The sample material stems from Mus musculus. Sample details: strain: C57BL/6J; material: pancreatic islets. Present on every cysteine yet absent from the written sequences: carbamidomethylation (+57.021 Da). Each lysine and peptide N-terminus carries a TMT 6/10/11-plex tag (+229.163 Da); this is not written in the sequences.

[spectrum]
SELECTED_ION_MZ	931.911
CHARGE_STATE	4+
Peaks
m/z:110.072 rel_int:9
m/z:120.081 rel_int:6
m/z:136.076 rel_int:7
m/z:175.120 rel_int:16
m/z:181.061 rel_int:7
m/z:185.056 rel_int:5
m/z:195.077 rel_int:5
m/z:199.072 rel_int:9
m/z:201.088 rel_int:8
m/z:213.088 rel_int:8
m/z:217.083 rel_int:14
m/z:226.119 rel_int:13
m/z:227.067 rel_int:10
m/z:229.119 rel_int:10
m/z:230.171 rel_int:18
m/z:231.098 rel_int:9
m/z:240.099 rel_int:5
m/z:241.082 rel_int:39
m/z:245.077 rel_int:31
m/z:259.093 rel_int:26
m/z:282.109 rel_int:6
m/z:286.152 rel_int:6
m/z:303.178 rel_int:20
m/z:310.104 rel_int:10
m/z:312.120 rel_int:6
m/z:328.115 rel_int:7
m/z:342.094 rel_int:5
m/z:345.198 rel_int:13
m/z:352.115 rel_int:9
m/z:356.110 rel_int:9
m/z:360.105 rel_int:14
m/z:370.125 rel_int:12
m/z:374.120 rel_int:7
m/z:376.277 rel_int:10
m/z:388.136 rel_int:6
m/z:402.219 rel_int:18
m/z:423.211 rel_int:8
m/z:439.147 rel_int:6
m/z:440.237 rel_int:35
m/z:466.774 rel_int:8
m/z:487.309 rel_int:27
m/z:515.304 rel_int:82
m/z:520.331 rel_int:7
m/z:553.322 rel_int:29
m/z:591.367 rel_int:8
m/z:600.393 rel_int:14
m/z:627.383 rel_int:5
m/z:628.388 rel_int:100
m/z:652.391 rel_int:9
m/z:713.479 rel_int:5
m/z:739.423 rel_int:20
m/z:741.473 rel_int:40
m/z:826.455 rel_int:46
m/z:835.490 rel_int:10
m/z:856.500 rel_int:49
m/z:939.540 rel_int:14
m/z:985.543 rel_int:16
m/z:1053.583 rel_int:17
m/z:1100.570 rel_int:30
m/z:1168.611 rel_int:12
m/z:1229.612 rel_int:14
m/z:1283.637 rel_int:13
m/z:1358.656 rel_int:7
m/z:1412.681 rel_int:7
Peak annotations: 110.072 Imm-H | 175.120 y1 | 201.088 internal EA | 217.083 internal DE-CO | 227.067 internal DE-H2O | 229.119 internal LD | 230.171 cleaved tag | 231.098 internal EE-CO | 241.082 internal EE-H2O | 245.077 internal DE | 259.093 internal EE | 286.152 y2-NH3 | 303.178 y2 | 342.094 internal DED-H2O | 345.198 b1 | 356.110 internal EDE-H2O | 360.105 internal DED | 370.125 internal EEE-H2O | 374.120 internal EDE | 388.136 internal EEE | 402.219 b2 | 423.211 y3-NH3 | 440.237 y3 | 487.309 a3 | 515.304 b3 | 553.322 y4 | 600.393 a4 | 628.388 b4 | 652.391 y5 | 713.479 a5 | 739.423 y6 | 741.473 b5 | 826.455 y7 | 856.500 b6 | 939.540 y8 | 985.543 b7 | 1053.583 y9 | 1100.570 b8 | 1168.611 y10 | 1229.612 b9 | 1283.637 y11 | 1358.656 b10 | 1412.681 y12
Plausible peptides:
  DGLLLDEDEEEEEAAES[+79.9663]EEDDNLSSVLHQR - confident, 99%
Modifications: phosphorylation on S17 | Elemental formula: C146[13C]4H236N38[15N]O69P | Theoretical neutral mass: 3723.5999 Da | Matched intensity: 85% | Stretches of unproven order: E11-E18